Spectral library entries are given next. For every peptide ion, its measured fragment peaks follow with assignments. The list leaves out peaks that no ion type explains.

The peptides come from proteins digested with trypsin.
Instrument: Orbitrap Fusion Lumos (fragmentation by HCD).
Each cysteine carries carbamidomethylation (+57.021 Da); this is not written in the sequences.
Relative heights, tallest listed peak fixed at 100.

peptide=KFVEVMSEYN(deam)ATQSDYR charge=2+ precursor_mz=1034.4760
338.183 70 y2
603.351 39 b5
734.394 39 b6
840.388 30 y7
950.474 31 b8
955.411 30 y8
1025.479 56 p-H2O++
1025.975 100 p-H2O++ M+1
1118.475 39 y9
1228.562 32 b10
1247.521 23 y10
1334.551 66 y11
1465.598 54 y12
1564.653 29 y13
1730.760 42 b15
Probability correct: 98%